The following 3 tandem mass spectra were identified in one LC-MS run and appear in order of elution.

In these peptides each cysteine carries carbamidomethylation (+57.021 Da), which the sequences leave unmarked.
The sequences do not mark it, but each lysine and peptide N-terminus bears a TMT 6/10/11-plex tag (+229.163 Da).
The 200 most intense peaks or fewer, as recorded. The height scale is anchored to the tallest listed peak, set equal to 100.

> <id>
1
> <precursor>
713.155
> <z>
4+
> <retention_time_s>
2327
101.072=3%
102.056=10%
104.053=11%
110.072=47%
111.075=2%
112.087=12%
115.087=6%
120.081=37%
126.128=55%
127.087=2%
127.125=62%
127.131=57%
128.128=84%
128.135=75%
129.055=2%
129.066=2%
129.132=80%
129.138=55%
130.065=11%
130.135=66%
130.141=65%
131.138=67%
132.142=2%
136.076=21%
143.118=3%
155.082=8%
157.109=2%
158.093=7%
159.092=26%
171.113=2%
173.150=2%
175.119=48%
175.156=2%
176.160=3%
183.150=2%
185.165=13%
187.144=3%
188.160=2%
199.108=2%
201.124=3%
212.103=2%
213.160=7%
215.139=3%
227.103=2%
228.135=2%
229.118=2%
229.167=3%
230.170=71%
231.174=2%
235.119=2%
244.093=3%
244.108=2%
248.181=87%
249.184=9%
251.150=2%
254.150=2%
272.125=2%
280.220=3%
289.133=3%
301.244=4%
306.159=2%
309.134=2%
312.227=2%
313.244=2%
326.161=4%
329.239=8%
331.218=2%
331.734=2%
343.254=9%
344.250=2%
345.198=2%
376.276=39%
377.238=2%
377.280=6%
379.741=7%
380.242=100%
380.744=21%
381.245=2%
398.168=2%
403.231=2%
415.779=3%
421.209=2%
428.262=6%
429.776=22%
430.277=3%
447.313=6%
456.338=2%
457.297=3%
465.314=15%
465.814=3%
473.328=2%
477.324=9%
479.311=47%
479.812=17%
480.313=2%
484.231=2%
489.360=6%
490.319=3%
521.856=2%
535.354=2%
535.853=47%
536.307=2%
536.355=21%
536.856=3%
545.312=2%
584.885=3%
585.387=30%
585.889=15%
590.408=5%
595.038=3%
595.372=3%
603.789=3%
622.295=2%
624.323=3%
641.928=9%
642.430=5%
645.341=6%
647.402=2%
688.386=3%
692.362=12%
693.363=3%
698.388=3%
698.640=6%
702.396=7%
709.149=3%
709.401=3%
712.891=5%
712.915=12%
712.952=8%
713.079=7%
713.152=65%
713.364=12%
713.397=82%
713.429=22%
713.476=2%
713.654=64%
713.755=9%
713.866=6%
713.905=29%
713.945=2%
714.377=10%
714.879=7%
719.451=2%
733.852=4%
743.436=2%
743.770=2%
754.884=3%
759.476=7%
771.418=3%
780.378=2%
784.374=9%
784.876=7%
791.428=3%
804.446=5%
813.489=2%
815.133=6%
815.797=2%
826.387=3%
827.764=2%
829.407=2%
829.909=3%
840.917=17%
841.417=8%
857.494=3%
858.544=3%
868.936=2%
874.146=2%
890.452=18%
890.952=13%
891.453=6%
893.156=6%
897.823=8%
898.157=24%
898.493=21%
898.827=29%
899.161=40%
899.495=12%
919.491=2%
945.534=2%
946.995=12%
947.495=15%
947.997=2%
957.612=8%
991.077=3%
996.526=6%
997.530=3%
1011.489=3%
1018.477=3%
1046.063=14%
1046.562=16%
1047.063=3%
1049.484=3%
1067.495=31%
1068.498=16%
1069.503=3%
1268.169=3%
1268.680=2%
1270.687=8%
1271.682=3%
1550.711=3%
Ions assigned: 175.119: y1 +R | 306.159: y2 +M | 622.295: y5 +TNT | 826.387: y7 +GF | 1067.495: y10 +PGS | 733.852: y13^2 +GWR | 784.374: y14^2 +T | 840.917: y15^2 +L | 890.452: y16^2 +V | 946.995: y17^2 +I | 996.526: y18^2 +V | 1046.063: y19^2 +V | 759.476: b3 +KGD | 380.242: b3^2 | 858.544: b4 +V | 429.776: b4^2 | 957.612: b5 +V | 479.311: b5^2 | 535.853: b6^2 +I | 585.387: b7^2 +V | 641.928: b8^2 +L | 595.038: b12^3 | 743.436: b17^3 | 815.133: b19^3 +TN | 157.109: y1-H2O | 158.093: y1-NH3 | 289.133: y2-NH3 | 1049.484: y10-H2O | 603.789: y11-NH3^2 | 1550.711: y14-NH3 | 713.152: parent^4 | 127.087: PG-CO internal | 155.082: PG internal | 185.165: VI-CO internal | 187.144: LT-CO internal | 213.160: VI internal | 215.139: LT internal | 244.108: GW internal | 272.125: GDV internal | 312.227: VVI internal | 104.053: immonium M | 112.087: immonium R-NH3 | 120.081: immonium F | 159.092: immonium W | 230.170: intact tag | 126.128: reporter | 127.125: reporter | 127.131: reporter | 128.128: reporter | 128.135: reporter | 129.132: reporter | 129.138: reporter | 130.135: reporter | 130.141: reporter | 131.138: reporter | 132.142: reporter+i | 231.174: intact tag+i | 380.744: b3^2+i | 381.245: b3^2+2i | 430.277: b4^2+i | 479.812: b5^2+i | 480.313: b5^2+2i | 536.355: b6^2+i | 536.856: b6^2+2i | 585.889: b7^2+i | 595.372: b12^3+i | 642.430: b8^2+i | 713.397: parent^4+i | 713.654: parent^4+2i | 713.905: parent^4+3i | 743.770: b17^3+i | 784.876: y14^2+i | 841.417: y15^2+i | 890.952: y16^2+i | 891.453: y16^2+2i | 947.495: y17^2+i | 947.997: y17^2+2i | 1046.562: y19^2+i | 1047.063: y19^2+2i | 1068.498: y10+i | 1069.503: y10+2i
Candidate: KGDVVIVLTGWRPGSGFTNTMR, probability 99%

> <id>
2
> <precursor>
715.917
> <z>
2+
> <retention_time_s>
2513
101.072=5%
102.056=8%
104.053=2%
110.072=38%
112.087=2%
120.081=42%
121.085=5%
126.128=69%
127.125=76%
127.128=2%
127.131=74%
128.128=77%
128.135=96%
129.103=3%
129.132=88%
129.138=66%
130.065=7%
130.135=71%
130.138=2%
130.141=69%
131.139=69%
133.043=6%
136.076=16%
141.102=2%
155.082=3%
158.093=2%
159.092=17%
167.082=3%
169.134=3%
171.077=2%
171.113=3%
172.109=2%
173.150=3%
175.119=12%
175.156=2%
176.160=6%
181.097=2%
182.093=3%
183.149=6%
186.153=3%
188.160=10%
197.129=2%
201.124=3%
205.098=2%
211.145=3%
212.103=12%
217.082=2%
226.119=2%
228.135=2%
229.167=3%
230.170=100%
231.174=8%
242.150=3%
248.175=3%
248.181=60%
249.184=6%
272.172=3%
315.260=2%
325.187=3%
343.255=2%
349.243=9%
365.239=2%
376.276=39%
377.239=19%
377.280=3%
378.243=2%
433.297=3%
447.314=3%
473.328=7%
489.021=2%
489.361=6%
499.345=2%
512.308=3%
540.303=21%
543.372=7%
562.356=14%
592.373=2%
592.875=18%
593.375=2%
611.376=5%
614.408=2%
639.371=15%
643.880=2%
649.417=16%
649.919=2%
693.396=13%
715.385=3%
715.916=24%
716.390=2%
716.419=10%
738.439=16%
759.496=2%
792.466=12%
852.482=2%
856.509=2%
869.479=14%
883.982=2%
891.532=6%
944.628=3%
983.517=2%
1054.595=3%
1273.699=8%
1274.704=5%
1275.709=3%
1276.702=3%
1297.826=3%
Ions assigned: 376.276: y1 +K | 562.356: y2 +W | 693.396: y3 +M | 792.466: y4 +V | 891.532: y5 +V | 1054.595: y6 +Y | 377.239: b1 +F | 540.303: b2 +Y | 639.371: b3 +V | 738.439: b4 +V | 869.479: b5 +M | 349.243: a1 | 512.308: a2 | 611.376: a3 | 715.916: parent^2 | 104.053: immonium M | 120.081: immonium F | 136.076: immonium Y | 159.092: immonium W | 230.170: intact tag | 126.128: reporter | 127.125: reporter | 127.128: reporter | 127.131: reporter | 128.128: reporter | 128.135: reporter | 129.132: reporter | 129.138: reporter | 130.135: reporter | 130.138: reporter | 130.141: reporter | 131.139: reporter | 121.085: immonium F+i | 231.174: intact tag+i | 377.280: y1+i | 378.243: b1+i | 716.419: parent^2+i
Candidate: FYVVMWK, probability 99%

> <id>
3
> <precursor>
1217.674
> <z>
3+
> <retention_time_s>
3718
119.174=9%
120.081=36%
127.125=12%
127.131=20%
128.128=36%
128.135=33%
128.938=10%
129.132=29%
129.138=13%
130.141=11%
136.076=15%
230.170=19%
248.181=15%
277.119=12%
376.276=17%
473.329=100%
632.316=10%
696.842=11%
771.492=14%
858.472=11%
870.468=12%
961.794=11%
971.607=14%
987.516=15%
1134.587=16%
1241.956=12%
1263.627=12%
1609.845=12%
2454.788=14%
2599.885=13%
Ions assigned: 376.276: y1 +K | 473.329: y2 +P | 771.492: y5 +ANL | 971.607: y7 +SI | 858.472: b6 | 987.516: b7 +E | 1134.587: b8 +F | 1263.627: b9 +E | 277.119: EF internal | 120.081: immonium F | 230.170: intact tag | 127.125: reporter | 127.131: reporter | 128.128: reporter | 128.135: reporter | 129.132: reporter | 129.138: reporter | 130.141: reporter
Candidate: LEGLTDEFEELEFLSTINVGLTSIANLPK, probability 90%

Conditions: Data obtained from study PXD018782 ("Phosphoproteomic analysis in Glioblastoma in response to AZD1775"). Sample origin: Homo sapiens. Digestion was done with trypsin. Note that fragmentation was by HCD.